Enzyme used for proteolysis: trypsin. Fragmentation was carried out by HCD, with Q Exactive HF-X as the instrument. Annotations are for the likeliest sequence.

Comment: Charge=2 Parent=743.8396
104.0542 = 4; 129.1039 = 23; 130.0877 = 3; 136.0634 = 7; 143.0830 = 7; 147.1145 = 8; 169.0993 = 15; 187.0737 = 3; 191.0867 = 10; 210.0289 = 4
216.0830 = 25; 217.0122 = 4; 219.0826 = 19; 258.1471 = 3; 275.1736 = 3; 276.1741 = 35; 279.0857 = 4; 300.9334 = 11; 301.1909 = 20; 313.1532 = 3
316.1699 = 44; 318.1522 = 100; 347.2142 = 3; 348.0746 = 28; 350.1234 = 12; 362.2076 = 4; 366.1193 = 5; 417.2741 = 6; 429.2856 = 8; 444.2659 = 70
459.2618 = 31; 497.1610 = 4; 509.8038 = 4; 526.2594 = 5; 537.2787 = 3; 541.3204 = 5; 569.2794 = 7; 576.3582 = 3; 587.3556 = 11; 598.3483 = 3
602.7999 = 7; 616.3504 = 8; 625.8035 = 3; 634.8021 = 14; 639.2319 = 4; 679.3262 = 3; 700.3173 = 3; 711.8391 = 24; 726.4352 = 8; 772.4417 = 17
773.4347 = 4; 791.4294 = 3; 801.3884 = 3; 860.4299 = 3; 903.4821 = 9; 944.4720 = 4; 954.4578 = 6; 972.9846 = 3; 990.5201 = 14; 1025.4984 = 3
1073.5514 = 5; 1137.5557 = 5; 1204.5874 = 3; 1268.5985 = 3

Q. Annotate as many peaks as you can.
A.
* 104.0542 = Imm-M
* 129.1039 = y1-H2O
* 130.0877 = y1-NH3
* 147.1145 = y1
* 191.0867 = a2
* 219.0826 = b2
* 258.1471 = y2-NH3
* 275.1736 = y2
* 313.1532 = internal-PSQ
* 350.1234 = b3
* 362.2076 = y3
* 366.1193 = internal-MM(+15.99)S
* 459.2618 = y4
* 497.1610 = b4
* 537.2787 = y10-CH4SO^2+
* 569.2794 = y10^2+
* 587.3556 = y5
* 602.7999 = y11-CH4SO^2+
* 625.8035 = y11-H2O^2+
* 634.8021 = y11^2+
* 700.3173 = y12^2+
* 711.8391 = parent-CH4SO^2+
* 772.4417 = y7
* 903.4821 = y8
* 990.5201 = y9
* 1073.5514 = y10-CH4SO
* 1137.5557 = y10
* 1204.5874 = y11-CH4SO
* 1268.5985 = y11

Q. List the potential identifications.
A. SMMM(+15.99)SMGQKPSQK
Estimated probability: 0.99

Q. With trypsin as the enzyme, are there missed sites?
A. None present.